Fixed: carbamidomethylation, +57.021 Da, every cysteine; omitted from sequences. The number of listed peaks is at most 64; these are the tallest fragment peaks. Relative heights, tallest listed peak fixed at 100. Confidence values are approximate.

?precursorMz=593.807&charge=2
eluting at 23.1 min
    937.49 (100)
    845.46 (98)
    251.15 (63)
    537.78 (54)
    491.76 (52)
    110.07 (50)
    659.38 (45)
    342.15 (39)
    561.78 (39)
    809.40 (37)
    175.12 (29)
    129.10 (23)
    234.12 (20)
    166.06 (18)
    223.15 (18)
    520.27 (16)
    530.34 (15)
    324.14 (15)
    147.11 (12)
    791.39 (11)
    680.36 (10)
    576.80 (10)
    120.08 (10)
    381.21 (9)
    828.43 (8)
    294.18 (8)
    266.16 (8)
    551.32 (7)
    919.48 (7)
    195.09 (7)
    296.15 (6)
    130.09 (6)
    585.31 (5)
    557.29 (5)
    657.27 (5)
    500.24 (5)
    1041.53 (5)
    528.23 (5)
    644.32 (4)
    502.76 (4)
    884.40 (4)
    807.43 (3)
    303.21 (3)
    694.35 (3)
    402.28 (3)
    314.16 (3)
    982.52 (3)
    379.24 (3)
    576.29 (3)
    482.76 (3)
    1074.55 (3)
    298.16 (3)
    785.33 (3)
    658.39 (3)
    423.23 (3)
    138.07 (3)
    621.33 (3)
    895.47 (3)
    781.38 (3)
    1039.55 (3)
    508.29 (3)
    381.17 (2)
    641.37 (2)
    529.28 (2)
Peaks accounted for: y1 at 175.12 | y2 at 303.21 | y3 at 402.28 | y4 at 530.34 | y5 at 659.38 | y6 at 845.46 | y6^2 at 423.23 | y7 at 982.52 | y7^2 at 491.76 | y8^2 at 520.27 | b3 at 342.15 | b4 at 528.23 | b5 at 657.27 | b6 at 785.33 | b7 at 884.40 | y5-H2O at 641.37 | y6-NH3 at 828.43 | y7-H2O^2 at 482.76 | b3-H2O at 324.14 | a3 at 314.16 | a4 at 500.24 | int GH at 195.09 | int GHW at 381.17 | imm H at 110.07 | imm F at 120.08
Candidate: FGHWEQVKR
ID confidence: 0.99
Modified residues: none
Theoretical neutral mass: 1185.6043 Da
Bond coverage: 8 of 8
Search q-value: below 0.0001
Protein: AMP-dependent synthetase and ligase (Fjoh_4728, A5FAN8)
Position in protein: 543-551
Protein's organism: Flavobacterium johnsoniae
Neutral mass: 1185.599 Da
Residues whose order the peaks leave open: none
Looks chimeric with: LHKEEGLSFK [z=2] - y1 at 147.11 | b2 at 251.15 | y2 at 294.18 | b3 at 379.24 | y3 at 381.21 | b4 at 508.29 | y5 at 551.32 | y6 at 680.36 | b6 at 694.35 | b7 at 807.43 | y7 at 809.40 | y8 at 937.49 | b9 at 1041.53 | y9 at 1074.55

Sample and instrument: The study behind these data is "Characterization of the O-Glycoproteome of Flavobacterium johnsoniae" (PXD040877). Sample species: Flavobacterium johnsoniae UW101. Conditions of this sample: strain: UW101; extract: SDS-PAGE gel bands, trypsin digest. Digest: trypsin. The peptides were measured on Orbitrap Fusion Lumos.